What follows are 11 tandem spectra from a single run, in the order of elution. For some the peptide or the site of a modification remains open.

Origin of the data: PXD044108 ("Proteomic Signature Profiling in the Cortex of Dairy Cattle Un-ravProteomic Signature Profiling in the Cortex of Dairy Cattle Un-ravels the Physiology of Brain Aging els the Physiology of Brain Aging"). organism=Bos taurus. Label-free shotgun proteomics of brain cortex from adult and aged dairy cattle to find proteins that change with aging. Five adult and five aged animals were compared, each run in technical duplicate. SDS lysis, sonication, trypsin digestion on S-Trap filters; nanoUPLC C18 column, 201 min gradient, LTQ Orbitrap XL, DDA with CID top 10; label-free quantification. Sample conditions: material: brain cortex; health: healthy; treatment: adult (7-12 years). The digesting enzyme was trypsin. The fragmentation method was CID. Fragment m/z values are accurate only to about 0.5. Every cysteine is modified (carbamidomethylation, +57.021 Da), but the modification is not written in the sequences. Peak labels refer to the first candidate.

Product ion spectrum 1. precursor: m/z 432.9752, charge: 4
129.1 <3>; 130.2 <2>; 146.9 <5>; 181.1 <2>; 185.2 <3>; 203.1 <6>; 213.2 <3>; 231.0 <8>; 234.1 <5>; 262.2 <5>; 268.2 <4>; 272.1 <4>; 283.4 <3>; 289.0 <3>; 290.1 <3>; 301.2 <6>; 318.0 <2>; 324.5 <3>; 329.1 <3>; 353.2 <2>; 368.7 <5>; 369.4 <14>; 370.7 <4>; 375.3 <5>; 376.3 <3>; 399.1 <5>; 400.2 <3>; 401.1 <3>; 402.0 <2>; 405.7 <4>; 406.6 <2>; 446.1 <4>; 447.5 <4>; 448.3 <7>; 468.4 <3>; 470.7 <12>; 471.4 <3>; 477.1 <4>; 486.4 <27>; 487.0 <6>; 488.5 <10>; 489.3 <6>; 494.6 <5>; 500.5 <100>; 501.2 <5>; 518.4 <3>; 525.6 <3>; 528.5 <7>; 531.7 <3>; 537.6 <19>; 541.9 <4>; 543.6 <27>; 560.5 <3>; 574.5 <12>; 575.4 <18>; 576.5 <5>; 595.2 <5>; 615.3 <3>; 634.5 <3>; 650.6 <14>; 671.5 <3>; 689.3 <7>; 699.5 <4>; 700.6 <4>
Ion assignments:
y3+	301.2
y7+	689.3
y10++	486.4
y13++	650.6
y15+++	500.5
y16+++	543.6
b2+	231.0
b5+	501.2
a2+	203.1
ID: TEAQAKEPGKEASTPGK
Confidence in the match: high

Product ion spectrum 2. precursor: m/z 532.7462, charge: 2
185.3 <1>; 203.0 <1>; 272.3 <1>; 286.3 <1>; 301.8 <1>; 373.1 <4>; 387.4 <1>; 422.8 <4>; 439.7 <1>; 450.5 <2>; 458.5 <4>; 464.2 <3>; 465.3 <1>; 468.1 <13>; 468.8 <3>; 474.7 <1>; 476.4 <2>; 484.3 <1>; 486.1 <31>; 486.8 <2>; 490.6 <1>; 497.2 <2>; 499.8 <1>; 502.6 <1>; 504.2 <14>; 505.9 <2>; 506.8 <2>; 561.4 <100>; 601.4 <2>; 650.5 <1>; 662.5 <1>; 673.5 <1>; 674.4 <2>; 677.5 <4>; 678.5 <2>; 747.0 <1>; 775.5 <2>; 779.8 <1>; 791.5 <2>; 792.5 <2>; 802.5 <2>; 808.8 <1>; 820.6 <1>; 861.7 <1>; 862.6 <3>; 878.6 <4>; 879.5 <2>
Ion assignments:
y4+	486.1
y8+	862.6
y8-H2O++	422.8
b6-H2O+	561.4
a5+	464.2
ID: SDSDSSTLPR
Confidence in the match: fairly high

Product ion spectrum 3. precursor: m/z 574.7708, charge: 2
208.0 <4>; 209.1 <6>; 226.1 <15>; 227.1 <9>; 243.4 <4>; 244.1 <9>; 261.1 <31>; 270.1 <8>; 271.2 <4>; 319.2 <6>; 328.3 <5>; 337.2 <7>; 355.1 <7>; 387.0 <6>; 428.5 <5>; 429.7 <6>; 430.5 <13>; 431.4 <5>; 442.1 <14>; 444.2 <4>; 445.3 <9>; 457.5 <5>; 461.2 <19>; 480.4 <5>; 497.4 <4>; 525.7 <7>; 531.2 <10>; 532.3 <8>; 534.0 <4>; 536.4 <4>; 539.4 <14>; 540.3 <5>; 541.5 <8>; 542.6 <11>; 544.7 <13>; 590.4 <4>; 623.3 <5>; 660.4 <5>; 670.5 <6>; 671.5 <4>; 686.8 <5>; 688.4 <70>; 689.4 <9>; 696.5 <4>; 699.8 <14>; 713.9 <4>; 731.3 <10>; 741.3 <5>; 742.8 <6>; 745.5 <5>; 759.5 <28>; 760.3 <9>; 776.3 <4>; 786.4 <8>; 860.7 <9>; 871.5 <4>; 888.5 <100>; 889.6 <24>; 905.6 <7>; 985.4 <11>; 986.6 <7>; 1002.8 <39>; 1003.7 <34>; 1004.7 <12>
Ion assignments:
y2+	261.1
y4+	461.2
y5+	590.4
y7+	905.6
b2+	244.1
b3+	430.5
b5+	688.4
b6+	759.5
b7+	888.5
b2-H2O+	226.1
b5-H2O+	670.5
b6-H2O+	741.3
b7-NH3+	871.5
b8-NH3+	985.4
a5+	660.4
b3+ 13C	431.4
b5+ 13C	689.4
b7+ 13C	889.6
b8-NH3+ 13C	986.6
ID: RSWEEAENK
Confidence in the match: high

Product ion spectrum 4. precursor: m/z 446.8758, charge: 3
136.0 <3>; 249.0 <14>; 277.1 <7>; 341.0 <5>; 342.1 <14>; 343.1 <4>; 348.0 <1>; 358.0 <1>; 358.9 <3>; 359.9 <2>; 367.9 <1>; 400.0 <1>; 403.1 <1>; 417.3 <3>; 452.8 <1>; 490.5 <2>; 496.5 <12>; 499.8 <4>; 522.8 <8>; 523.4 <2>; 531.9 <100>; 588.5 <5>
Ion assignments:
y9++	496.5
y10++	531.9
y11++	588.5
b2+	277.1
y10-H2O++	522.8
a2+	249.0
ID: YLASASTM[Oxidation]DHAR
Confidence in the match: fairly high

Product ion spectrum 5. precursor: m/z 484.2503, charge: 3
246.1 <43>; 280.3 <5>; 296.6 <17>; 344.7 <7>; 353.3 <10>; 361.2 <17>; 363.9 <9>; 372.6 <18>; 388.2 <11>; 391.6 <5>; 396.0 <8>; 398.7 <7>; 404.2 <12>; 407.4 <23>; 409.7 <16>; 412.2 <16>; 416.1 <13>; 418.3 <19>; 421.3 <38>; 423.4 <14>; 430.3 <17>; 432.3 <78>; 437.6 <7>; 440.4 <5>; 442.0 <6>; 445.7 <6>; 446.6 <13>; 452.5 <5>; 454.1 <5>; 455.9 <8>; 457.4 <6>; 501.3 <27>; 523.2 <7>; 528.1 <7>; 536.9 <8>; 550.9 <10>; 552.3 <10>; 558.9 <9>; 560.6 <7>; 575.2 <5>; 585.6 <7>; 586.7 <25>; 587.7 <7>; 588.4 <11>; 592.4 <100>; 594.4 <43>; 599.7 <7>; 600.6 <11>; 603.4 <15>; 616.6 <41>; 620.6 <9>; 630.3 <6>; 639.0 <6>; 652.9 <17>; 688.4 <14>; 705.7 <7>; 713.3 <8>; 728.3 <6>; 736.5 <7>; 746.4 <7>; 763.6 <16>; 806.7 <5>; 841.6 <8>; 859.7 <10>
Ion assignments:
y5+	592.4
y6++	353.3
b7+	746.4
b12++	652.9
b8-H2O++	421.3
b8++ or a5+	430.3
ID: STVGLQCLRSDSK
Confidence in the match: medium

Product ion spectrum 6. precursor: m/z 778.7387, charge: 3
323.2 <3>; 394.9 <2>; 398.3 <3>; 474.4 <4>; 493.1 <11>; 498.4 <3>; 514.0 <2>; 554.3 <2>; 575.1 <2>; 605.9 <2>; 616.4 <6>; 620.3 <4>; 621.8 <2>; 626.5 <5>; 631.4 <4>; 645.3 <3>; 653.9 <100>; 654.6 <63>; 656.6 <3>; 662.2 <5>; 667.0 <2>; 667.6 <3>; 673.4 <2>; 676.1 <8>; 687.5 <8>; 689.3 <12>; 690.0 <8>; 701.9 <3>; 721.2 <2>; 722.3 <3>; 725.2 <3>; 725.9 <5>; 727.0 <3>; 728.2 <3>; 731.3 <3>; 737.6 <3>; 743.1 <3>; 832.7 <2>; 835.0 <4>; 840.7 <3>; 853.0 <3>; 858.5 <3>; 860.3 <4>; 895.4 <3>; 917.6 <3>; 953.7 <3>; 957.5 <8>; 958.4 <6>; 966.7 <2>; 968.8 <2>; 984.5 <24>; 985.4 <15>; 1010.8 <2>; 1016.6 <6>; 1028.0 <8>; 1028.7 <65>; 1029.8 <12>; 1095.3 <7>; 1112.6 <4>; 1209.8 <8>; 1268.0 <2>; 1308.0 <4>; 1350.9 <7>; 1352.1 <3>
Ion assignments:
y5+	474.4
y7+	616.4
y8+	687.5
y11+	984.5
y11++	493.1
y12+	1112.6
y13+	1209.8
y14++	653.9
y15++	689.3
b6+	631.4
b8+	858.5
b10+	1028.7
b13+	1350.9
b13++	676.1
b9+ or b20-H2O++	957.5
y11+ 13C	985.4
b10+ 13C	1029.8
b13+ 13C	1352.1
ID: TSDPTEKVVAPPQPEAAAAAAGQK
Confidence in the match: high

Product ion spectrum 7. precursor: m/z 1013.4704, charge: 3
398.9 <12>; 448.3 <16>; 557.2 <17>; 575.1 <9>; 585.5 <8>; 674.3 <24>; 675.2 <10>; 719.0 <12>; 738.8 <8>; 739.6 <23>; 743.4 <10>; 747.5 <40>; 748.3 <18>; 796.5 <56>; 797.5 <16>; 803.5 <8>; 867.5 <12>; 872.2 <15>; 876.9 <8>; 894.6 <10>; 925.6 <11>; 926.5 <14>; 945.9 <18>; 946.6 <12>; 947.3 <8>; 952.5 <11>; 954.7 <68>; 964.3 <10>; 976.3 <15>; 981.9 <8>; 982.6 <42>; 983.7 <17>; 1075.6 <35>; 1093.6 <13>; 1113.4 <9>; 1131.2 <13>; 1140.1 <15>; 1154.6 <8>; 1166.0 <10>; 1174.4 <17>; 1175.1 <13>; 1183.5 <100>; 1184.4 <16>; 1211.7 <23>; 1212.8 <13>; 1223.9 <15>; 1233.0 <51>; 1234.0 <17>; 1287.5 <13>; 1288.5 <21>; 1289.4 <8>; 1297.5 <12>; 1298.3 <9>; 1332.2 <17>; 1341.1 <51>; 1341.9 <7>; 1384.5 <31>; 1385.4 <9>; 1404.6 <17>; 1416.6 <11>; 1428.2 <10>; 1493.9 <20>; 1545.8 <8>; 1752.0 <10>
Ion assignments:
y4+	448.3
y5+	585.5
y7+	739.6
y8+	796.5
y8++	398.9
y9+	925.6
y10+	982.6
y12+	1211.7
y14++	719.0
y15+	1493.9
y15++	747.5
y17+	1752.0
y19++	954.7
y23++	1183.5
y24++	1233.0
y25++	1297.5
y26++	1341.1
y27++	1384.5
y28+++	952.5
b7+	674.3
b15+	1545.8
b28++	1404.6
y11-NH3+	1093.6
y15-H2O++	738.8
y23-H2O++	1174.4
y24-H2O++	1223.9
b8-H2O+	743.4
b22-H2O++	1113.4
b26-H2O++	1287.5
b7+ 13C	675.2
y8+ 13C	797.5
y10+ 13C	983.7
y12+ 13C	1212.8
ID: [Acetyl]-AASSSEVSEIKGVEEGPQTQGEGPGHSEGR
Confidence in the match: high

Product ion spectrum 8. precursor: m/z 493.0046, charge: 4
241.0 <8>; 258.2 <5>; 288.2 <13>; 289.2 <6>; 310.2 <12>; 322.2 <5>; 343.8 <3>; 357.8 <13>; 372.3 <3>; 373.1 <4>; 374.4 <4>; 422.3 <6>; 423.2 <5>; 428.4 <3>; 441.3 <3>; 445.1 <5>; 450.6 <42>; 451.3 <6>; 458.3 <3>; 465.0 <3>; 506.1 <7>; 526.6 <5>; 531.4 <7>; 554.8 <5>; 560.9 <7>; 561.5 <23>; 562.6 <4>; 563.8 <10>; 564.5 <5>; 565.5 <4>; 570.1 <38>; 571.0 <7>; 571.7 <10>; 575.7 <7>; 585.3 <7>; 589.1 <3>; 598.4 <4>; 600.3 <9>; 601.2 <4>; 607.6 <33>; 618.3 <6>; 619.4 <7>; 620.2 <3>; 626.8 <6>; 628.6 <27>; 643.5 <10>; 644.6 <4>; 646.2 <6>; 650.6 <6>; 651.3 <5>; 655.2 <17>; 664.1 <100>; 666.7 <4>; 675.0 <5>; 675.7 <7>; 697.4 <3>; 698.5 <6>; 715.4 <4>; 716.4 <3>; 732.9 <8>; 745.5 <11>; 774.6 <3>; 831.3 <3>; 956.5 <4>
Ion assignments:
y2+	310.2
y4++	241.0
y5+	643.5
y9++	563.8
y10++	628.6
y14+++	571.7
b2+	258.2
b5+	585.3
b6++	357.8
b8+	956.5
b10++	607.6
b11++	664.1
b12++	745.5
y5+ 13C	644.6
ID: TRPDDEELKELYGLYK
Confidence in the match: high

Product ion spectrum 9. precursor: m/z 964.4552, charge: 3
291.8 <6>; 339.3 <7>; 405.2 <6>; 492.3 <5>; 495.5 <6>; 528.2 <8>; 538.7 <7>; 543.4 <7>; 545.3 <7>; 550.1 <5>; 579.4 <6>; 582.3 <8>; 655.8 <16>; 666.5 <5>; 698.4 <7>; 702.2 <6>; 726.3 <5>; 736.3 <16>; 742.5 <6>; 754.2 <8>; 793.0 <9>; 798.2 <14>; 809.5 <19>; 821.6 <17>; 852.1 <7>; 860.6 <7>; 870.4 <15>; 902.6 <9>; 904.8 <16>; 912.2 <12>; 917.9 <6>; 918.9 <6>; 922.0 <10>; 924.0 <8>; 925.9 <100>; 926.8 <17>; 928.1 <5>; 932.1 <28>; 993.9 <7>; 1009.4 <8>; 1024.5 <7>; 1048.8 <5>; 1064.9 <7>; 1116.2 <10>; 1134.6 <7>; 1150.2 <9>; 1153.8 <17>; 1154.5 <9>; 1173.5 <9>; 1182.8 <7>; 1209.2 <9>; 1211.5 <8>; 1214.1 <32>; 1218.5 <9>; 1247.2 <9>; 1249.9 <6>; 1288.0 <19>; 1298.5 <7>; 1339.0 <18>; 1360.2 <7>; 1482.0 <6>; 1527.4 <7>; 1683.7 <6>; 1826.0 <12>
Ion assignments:
y5+	579.4
y21++	1182.8
y25++	1339.0
b6+	528.2
b9+	798.2
b13+	1298.5
b23++	1214.1
b24++	1249.9
y21-H2O++	1173.5
y22-H2O++	1209.2
y11-NH3+ or y22++	1218.5
ID: SQAAVAQAAEEEITQEEIDVLSNACSK
Confidence in the match: fairly high

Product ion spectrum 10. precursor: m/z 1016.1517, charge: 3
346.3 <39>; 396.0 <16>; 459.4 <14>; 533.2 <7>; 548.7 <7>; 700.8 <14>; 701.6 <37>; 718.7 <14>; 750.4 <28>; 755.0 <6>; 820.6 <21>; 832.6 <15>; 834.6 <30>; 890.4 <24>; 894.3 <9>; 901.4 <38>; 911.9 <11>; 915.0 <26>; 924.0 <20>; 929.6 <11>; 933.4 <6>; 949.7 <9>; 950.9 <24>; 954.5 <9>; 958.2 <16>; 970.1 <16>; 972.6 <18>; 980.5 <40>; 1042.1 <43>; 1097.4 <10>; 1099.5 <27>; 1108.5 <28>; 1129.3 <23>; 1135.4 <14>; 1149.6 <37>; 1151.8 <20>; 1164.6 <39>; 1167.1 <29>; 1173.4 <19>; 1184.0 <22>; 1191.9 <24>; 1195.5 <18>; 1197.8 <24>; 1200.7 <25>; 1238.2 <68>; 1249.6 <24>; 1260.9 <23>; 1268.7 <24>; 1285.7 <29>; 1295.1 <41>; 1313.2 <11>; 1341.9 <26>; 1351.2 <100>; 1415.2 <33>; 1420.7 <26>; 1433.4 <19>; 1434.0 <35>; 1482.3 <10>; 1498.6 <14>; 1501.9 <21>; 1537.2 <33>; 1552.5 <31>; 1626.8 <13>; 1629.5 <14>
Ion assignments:
y3+	346.3
y4+	459.4
y6+	701.6
y8+	901.4
y11+	1260.9
y12+	1420.7
y17++	924.0
y21++	1108.5
b10+	1129.3
b11+	1200.7
b14+	1498.6
b16+	1626.8
b17++	894.3
b23++	1238.2
b25++	1351.2
b26++	1415.2
y17-H2O++	915.0
y25-H2O++	1313.2
b22-H2O++	1164.6
b24-H2O++	1285.7
ID: CDQDAQNPLSAGLQGACLMDTVELLQAK
Confidence in the match: fairly high

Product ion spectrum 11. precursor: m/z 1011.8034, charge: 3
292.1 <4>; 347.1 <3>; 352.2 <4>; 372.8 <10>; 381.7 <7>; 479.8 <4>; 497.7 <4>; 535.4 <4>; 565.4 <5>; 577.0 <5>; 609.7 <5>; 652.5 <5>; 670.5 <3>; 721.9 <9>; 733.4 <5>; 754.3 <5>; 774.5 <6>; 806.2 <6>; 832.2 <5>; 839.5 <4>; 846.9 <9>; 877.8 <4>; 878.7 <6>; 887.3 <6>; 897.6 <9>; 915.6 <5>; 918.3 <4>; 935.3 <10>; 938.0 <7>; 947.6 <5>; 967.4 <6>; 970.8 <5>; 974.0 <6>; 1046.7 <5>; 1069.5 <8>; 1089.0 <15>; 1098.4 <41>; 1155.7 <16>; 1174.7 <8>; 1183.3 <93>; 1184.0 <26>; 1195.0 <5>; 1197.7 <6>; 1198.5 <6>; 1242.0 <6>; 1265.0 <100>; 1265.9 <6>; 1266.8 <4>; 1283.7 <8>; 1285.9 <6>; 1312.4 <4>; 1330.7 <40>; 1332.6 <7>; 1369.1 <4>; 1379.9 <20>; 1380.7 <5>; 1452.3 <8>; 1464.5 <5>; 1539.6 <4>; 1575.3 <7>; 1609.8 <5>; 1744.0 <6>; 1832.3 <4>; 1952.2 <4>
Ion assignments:
y21++	1183.3
y22++	1265.0
y23+++	887.3
y24++	1379.9
b7+	839.5
b11+	1312.4
y19-H2O++	1089.0
b22-H2O++	1197.7
a3+	347.1
y19++ or b20-H2O++	1098.4
ID: CDVMYGIEDTQDTVSLTVEGVVFHYR
Confidence in the match: fairly high